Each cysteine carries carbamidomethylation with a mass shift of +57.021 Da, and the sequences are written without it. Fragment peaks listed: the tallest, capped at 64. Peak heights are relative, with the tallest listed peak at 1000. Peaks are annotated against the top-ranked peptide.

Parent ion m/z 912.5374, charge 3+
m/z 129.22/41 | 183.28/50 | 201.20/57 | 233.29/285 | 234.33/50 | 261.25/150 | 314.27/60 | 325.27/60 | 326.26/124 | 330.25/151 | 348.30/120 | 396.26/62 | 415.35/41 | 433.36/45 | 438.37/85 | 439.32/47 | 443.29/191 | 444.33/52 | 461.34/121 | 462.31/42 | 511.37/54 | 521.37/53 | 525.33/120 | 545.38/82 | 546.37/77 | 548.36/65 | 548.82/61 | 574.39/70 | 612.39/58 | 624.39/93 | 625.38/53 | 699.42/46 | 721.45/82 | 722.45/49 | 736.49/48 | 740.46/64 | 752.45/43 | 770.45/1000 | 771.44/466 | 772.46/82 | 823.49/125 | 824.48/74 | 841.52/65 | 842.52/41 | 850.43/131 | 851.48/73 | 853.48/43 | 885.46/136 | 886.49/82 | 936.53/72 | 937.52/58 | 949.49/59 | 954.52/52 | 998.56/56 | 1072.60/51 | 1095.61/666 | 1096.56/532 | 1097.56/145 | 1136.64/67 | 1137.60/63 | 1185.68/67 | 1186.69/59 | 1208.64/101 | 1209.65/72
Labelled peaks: y7 = 770.45 | y10 = 1095.61 | y10 iso1 = 1096.56 | y7 iso1 = 771.44 | a2 = 233.29 | b4-H2O or y8(2+) = 443.29 | b3-H2O = 330.25 | b2 = 261.25 | y8 = 885.46 | y15-H2O(2+) = 823.49 | b4 = 461.34 | b3 = 348.30 | y11 = 1208.64 | y5 = 545.38 | y8 iso1 = 886.49 | y20(3+) = 721.45 | y11 iso1 = 1209.65 | b5 = 574.39 | y10(2+) = 548.36 | y9 = 998.56 | y7-H2O = 752.45 | b4 iso1 = 462.31 | y1-H2O = 129.22
Call: FISLISSKPVIQTLLPLDPQGLEVK (prob. 99%)
PTMs: none
Elemental formula: C128H215N29O36
Monoisotopic mass: 2734.5885 Da
Intensity explained: 63%
Bonds covered: 10 of 24
Taxon: Trichodesmium erythraeum

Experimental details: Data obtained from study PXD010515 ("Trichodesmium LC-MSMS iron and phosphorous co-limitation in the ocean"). The origin of the sample is Trichodesmium erythraeum IMS101. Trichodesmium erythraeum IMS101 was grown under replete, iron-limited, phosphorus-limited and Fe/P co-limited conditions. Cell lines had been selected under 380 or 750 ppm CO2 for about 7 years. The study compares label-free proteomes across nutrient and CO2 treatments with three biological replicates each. Digested with trypsin. The measurements were made on Orbitrap Fusion. The fragment scans are low resolution (about ±0.5 m/z).